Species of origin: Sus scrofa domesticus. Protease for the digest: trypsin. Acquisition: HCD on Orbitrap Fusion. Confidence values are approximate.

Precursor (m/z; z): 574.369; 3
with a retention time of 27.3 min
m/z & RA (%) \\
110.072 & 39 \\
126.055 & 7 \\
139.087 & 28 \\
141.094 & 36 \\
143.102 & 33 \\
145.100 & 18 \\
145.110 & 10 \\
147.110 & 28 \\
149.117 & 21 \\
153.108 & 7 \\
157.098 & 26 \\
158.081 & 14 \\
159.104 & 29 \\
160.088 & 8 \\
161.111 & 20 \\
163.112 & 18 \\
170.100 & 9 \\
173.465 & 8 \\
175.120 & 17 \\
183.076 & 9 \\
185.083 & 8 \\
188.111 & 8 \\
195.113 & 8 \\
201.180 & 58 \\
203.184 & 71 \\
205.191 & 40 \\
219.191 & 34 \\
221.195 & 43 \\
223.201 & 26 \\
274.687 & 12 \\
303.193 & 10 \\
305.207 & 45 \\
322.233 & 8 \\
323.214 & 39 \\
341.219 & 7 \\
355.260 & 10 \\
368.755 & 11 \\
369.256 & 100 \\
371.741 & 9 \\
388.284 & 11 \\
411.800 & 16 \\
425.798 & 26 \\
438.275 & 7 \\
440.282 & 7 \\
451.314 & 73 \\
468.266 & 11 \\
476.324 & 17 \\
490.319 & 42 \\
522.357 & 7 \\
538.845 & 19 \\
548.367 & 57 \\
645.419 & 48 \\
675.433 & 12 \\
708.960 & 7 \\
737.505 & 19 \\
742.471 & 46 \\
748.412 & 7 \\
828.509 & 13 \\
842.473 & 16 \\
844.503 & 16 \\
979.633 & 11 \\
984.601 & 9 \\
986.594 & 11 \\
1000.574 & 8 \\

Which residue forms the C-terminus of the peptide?
Lysine, written K.

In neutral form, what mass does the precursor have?
A neutral mass of 1720.085 Da follows from (m/z − 1.00728) × 3.

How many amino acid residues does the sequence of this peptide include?
7 residues long.

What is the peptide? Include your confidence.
{"[iTRAQ8plex]-K[iTRAQ8plex]IEPPPK[iTRAQ8plex]": "98%"}

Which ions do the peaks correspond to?
m/z 369.26: b1 2+
m/z 451.31: y1
m/z 548.37: y2
m/z 645.42: y3
m/z 742.47: y4
m/z 490.32: b3 2+
m/z 323.21: y3 2+
m/z 425.80: b2 2+
m/z 538.85: b4 2+
m/z 737.51: b1
m/z 274.69: y2 2+
m/z 979.63: b3
m/z 984.60: y6
m/z 371.74: y4 2+

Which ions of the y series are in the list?
y1, y2, y3, y4 and y6.

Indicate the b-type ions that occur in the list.
b1, b2, b3 and b4.